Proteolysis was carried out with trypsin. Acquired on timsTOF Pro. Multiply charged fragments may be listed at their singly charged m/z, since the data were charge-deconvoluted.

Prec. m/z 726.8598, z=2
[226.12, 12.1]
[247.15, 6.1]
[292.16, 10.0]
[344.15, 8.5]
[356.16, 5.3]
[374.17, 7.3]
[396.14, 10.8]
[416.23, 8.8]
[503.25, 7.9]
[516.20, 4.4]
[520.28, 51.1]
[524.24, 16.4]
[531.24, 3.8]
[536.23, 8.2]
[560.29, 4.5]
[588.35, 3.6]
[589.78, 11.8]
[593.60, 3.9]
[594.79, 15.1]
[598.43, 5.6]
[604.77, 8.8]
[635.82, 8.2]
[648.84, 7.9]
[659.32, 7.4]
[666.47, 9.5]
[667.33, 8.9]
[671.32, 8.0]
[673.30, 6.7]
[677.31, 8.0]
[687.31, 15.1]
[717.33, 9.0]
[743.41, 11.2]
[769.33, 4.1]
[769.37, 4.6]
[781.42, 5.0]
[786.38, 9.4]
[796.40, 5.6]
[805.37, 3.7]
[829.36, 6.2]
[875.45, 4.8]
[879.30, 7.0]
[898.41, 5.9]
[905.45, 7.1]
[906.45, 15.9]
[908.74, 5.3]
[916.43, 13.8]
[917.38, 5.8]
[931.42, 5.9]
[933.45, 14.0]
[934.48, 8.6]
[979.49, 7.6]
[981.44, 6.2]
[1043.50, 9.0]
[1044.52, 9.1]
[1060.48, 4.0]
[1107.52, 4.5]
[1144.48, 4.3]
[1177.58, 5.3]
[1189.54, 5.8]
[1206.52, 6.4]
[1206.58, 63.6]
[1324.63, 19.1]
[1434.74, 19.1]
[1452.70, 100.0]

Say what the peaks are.
- y4, 520.28
- y6 +EH, 786.38
- y8 +KE, 1043.50
- y9 +Y, 1206.58
- b2 +FV, 247.15
- b5 +YKE, 667.33
- b6 +E, 796.40
- b7 +H, 933.45
- b9 +PF, 1177.58
- y4-NH3, 503.25
- y6-NH3, 769.37
- y7-NH3, 898.41
- y9-NH3, 1189.54
- y9-H2O 2+, 594.79
- b7-NH3, 916.43
- a7, 905.45

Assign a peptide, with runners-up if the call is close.
FVYKEEHPFEK
Assignment confidence: very strong
Competing matches: none

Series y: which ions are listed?
y4, y6, y8 and y9.

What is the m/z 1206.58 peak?
The m/z 1206.58 peak is y9, meaning the last 9 residues (YKEEHPFEK), charge 1+.

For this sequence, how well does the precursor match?
We calculate m/z 726.8615, so the error is -2.4 ppm.

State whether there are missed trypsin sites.
1 missed, following K4.